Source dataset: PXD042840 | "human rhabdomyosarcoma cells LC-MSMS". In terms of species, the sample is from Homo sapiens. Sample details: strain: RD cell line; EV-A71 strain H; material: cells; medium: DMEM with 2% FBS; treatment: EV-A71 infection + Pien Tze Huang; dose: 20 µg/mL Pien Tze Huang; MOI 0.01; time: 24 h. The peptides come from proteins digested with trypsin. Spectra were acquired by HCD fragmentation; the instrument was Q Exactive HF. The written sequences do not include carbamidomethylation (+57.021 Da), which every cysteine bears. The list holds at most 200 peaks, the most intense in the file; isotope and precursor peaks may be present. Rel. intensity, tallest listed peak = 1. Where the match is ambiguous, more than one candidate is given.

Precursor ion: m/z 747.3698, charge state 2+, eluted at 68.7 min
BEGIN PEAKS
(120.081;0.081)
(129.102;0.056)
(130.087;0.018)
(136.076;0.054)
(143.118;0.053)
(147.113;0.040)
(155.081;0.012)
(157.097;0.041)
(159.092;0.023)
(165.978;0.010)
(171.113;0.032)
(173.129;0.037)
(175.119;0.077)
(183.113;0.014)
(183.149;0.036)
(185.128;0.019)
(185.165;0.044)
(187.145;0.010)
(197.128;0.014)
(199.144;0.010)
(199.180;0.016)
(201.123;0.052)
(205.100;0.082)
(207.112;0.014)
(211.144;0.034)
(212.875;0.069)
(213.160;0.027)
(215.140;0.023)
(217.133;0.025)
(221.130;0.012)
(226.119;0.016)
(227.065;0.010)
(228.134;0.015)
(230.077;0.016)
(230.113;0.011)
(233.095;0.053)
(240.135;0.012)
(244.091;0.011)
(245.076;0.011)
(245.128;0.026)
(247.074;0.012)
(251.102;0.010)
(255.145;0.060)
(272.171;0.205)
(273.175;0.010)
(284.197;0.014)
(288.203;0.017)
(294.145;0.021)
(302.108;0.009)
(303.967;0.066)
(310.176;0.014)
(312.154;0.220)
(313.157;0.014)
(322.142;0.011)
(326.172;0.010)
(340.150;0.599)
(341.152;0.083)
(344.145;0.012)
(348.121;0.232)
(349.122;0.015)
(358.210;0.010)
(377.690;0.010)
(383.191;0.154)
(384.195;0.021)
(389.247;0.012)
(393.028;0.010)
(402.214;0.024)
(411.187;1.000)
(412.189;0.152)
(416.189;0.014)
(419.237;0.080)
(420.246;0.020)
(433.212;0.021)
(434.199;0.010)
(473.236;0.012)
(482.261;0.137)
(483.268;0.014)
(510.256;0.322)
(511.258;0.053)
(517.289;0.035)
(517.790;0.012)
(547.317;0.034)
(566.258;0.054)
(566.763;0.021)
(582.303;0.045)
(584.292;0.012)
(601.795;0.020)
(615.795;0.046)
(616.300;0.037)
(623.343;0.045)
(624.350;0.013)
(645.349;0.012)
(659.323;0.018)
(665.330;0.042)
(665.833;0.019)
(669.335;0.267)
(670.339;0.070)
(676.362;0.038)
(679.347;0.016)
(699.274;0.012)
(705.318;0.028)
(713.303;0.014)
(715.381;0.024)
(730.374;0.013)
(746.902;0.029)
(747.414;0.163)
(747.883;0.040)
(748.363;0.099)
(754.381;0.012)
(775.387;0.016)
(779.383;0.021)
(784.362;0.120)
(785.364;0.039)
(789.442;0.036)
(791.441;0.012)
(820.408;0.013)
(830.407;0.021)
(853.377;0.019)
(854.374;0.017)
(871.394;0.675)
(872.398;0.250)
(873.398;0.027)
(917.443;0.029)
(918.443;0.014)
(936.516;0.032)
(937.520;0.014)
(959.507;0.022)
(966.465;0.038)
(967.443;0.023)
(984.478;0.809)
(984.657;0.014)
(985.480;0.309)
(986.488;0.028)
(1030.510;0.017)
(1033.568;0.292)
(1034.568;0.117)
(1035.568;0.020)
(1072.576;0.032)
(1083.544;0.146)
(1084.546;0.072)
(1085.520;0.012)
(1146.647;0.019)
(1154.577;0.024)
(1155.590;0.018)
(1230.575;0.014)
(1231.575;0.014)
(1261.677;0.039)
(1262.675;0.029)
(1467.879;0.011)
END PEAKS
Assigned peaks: 120.081 imm(F) | 136.076 imm(Y) | 143.118 internal AV-CO | 171.113 internal AV | 173.129 internal IS-CO | 175.119 y1 | 183.113 internal IS-H2O | 185.128 internal IA | 185.165 internal VI-CO | 201.123 internal IS | 213.160 internal VI | 217.133 internal FP-CO | 227.065 b2 | 245.128 internal FP | 251.102 internal SY | 255.145 y2-NH3 | 272.171 y2 | 273.175 y2 iso1 | 284.197 internal IAV | 312.154 a3 | 313.157 a3 iso1 | 322.142 b3-H2O | 340.150 b3 | 341.152 b3 iso1 | 383.191 a4 | 384.195 a4 iso1 | 402.214 y3-NH3 | 411.187 b4 | 412.189 b4 iso1 | 419.237 y3 | 482.261 a5 | 483.268 a5 iso1 | 510.256 b5 | 511.258 b5 iso1 | 582.303 y4 | 623.343 b6 | 624.350 b6 iso1 | 669.335 y5 | 670.339 y5 iso1 | 784.362 y6 | 785.364 y6 iso1 | 853.377 y7-H2O | 854.374 y7-H2O iso1 | 871.394 y7 | 872.398 y7 iso1 | 873.398 y7 iso2 | 966.465 y8-H2O | 967.443 y8-NH3 | 984.478 y8 | 985.480 y8 iso1 | 986.488 y8 iso2 | 1083.544 y9 | 1084.546 y9 iso1 | 1154.577 y10 | 1155.590 y10 iso1
Top candidate: (pyro)-QDIAVISDSYFPR [0.99]
Modified residues: cyclisation to pyroglutamate on the N-terminus
Molecular formula: C68H100N16O22
Calculated monoisotopic mass: 1492.7198 Da
Precursor error: +3.5 ppm
Explained intensity: 70%
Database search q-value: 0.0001
Organism: Homo sapiens
Stretches of unproven order: Q1-D2
Probable second peptide in the scan: TMDLPFLEASTLR/2 at m/z 747.39, with 233.095 b2 | 288.203 y2 | 348.121 b3 | 547.317 y5 | 676.362 y6 | 789.442 y7 | 936.516 y8 | 1033.568 y9 | 1146.647 y10 | 1261.677 y11